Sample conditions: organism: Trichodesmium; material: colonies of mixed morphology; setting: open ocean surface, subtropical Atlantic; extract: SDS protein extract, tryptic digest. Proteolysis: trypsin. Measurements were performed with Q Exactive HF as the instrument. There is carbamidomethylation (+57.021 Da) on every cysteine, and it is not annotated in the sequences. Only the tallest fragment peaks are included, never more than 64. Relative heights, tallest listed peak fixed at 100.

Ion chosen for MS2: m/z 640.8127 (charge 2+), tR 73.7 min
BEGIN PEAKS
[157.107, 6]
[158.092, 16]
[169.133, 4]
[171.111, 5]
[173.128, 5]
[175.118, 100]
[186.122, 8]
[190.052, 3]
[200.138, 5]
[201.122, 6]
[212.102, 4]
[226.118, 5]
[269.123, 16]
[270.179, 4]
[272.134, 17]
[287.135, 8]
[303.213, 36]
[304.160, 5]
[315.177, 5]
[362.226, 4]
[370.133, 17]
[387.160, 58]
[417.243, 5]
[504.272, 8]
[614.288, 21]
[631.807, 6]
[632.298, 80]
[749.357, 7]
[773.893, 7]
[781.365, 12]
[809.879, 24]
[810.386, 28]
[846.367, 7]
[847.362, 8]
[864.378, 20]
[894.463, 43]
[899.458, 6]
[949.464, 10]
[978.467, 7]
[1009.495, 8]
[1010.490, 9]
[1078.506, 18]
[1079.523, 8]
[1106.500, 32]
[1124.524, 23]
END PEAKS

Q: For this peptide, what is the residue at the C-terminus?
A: It is arginine (R).

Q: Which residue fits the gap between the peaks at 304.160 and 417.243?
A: The match is leucine or isoleucine (L/I): gap 113.083, residue mass 113.084.

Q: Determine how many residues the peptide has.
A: It has 10 residues.

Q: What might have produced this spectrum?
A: {"RDDLNYSLER": "confident, 99%"}

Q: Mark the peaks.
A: 175.12: y1; 632.30: prec-17^2; 387.16: b3; 894.46: y7; 1106.50: b9; 1124.52: y9; 614.29: b5; 864.38: b7; 1078.51: a9; 370.13: b3-17; 272.13: b2; 158.09: y1-17; 847.36: b7-17; 1009.50: y8; 287.14: y2-17; 504.27: y4; 846.37: b7-18; 157.11: y1-18; 201.12: internal-SL; 631.81: prec-18^2; 173.13: internal-SL-28; 304.16: y2; 417.24: y3

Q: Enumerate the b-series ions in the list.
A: b2, b3, b5, b7 and b9.

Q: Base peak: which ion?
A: The ion y1 accounts for m/z 175.118: the last residue (R), charge 1+.

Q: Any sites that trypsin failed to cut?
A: missed=1; after R1.